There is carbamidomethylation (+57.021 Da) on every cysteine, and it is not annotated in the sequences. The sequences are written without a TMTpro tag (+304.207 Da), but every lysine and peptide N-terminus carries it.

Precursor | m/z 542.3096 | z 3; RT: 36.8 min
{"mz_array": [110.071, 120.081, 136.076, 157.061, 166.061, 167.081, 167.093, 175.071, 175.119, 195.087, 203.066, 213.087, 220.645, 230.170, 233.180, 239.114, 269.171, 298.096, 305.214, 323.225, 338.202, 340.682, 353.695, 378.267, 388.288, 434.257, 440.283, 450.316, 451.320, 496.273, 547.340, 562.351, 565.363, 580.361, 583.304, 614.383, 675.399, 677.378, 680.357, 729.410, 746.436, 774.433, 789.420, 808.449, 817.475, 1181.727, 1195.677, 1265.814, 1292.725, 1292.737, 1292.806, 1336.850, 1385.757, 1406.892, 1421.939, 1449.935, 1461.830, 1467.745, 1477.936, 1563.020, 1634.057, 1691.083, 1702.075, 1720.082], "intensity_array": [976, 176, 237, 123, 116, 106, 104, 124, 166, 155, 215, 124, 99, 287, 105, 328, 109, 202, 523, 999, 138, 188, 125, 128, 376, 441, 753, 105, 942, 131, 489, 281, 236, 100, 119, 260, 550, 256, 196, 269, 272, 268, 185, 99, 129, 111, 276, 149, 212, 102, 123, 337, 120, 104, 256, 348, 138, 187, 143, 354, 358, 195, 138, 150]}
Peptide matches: {"ELQAANENK": "almost certain"}
PTMs: only the fixed ones; Monoisotopic mass: 1623.9077 Da; Precursor error: -0.5 ppm; Intensity explained: 26%; Backbone bonds with an ion: 7 of 8; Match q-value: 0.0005; Stretches of unproven order: N6-E7
Annotation: y1 at 451.320, y2 at 565.363, y4 at 808.449, b1 at 434.257, b2 at 547.340, b3 at 675.399, b4 at 746.436, b5 at 817.475, y3-17 at 677.378, b4-17 at 729.410, cleaved tag at 305.214

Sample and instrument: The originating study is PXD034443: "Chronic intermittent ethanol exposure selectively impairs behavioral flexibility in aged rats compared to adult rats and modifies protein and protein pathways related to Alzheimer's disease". The sample derives from Rattus norvegicus. The sample: material: hippocampus; time: young adult (8 weeks old at start); tmt mix: ethanol gavage and water gavage rats; fraction: 19. For digestion, trypsin was used. The measurements were made on Q Exactive HF.